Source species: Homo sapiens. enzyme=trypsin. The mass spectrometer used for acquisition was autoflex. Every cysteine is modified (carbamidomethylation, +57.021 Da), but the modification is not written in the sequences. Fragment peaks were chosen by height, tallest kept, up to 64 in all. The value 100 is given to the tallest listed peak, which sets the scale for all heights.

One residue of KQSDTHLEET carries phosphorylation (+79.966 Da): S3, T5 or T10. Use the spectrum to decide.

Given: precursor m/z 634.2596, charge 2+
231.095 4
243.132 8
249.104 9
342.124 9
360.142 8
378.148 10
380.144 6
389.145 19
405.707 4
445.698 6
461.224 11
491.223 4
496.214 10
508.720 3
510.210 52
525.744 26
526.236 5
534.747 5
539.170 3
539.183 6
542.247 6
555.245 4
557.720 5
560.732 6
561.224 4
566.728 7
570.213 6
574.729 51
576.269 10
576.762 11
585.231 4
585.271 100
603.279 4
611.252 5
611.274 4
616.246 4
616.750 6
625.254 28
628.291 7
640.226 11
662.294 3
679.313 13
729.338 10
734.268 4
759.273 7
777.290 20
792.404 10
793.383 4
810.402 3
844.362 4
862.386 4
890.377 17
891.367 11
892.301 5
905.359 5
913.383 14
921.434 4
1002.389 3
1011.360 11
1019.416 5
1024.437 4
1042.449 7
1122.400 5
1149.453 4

Site: S3. Peptide: KQS(ph)DTHLEET. Evidence: b_4 at 539.183, y_6 at 729.338 and y_7 at 844.362. Fits S3. Does not fit T5. The ions b_8^2+ at 510.210, b_9^2+ at 574.729 and b_6 at 777.290 fit S3 and not T10.

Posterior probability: 99%
Fragment ions: y_2 (249.104) | y_3 (378.148) | y_5 (628.291) | y_6 (729.338) | y_7 (844.362) | y_8 (1011.360) | y_9^2+ (570.213) | b_4 (539.183) | b_5 (640.226) | b_6 (777.290) | b_6^2+ (389.145) | b_7 (890.377) | b_8 (1019.416) | b_8^2+ (510.210) | b_9^2+ (574.729) | y_2-H2O (231.095) | y_3-H2O (360.142) | y_8-H3PO4 (913.383) | y_9-NH3 (1122.400) | b_5-H3PO4 (542.247) | b_6-H3PO4 (679.313) | b_6-H2O (759.273) | b_6-H2O^2+ (380.144) | b_7-H3PO4 (792.404) | b_8-H3PO4 (921.434) | b_8-NH3 (1002.389) | b_8-H3PO4^2+ (461.224) | b_9-H3PO4^2+ (525.744) | precursor-H3PO4^2+ (585.271) | precursor-H2O^2+ (625.254) | internal-LE (243.132)